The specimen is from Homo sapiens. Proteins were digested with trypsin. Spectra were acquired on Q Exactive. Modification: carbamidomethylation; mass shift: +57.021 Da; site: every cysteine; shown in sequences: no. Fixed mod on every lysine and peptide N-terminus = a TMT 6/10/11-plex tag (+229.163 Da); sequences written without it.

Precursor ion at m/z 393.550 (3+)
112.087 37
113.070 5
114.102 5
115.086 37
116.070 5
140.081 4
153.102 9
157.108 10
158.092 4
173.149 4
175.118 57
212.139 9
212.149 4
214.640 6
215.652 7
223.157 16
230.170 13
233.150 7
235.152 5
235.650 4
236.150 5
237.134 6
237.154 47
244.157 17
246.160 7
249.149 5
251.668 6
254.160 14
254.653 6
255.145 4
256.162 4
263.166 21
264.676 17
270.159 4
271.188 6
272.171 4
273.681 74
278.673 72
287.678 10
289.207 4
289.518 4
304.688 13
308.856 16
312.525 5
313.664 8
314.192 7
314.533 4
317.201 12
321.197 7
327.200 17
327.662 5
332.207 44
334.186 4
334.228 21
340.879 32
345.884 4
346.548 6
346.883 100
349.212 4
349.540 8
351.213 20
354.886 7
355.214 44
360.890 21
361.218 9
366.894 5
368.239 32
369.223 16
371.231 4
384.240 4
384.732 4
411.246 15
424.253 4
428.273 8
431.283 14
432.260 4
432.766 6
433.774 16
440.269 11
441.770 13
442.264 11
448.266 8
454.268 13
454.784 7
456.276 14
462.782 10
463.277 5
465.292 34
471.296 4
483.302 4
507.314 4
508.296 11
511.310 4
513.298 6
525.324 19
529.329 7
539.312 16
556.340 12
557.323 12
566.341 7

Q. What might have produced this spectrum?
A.
- SRT[+79.9663]PPRR - 0.99

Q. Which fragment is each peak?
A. 175.12 is y1 | 428.27 is y3 | 214.64 is y3++ | 525.32 is y4 | 263.17 is y4++ | 317.20 is b1 | 237.15 is b2++ | 327.66 is b3++ | 157.11 is y1-H2O | 158.09 is y1-NH3 | 314.19 is y2-NH3 | 411.25 is y3-NH3 | 507.31 is y4-H2O | 508.30 is y4-NH3 | 254.65 is y4-NH3++ | 456.28 is b2-NH3 | 556.34 is b3-H3PO4 | 278.67 is b3-H3PO4++ | 327.20 is b4-H3PO4++ | 289.21 is a1 | 360.89 is parent-H3PO4+++ | 351.21 is PPR internal | 112.09 is R-NH3 immonium | 230.17 is tag ion

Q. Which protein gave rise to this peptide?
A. Serine/arginine repetitive matrix protein 2 (SRRM2, Q9UQ35), residues 808 to 814 (not unique: other genes encoding it, 1).

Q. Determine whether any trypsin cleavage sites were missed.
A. Total missed: 2 (after R2 and R6).

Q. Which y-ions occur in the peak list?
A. y1, y3 and y4.

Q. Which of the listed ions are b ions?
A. b1, b2 and b3.